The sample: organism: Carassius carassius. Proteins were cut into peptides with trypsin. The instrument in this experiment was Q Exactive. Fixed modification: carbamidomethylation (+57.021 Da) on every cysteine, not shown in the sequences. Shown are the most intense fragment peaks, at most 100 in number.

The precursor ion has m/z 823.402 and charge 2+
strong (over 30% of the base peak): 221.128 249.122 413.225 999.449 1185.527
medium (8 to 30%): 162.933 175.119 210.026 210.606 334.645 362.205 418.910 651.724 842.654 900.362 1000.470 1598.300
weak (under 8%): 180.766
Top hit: TFLVWVNEEDHTR
How sure: 0.99
Intensity explained: 66%
Bonds covered: 6 of 12
Order not shown by the fragments: T1-F2, V6-D10, H11-T12
Peak annotations:
y1 175.12
a2 221.13
b2 249.12
b3 362.21
y3 413.23
y8 999.45
y9 1185.53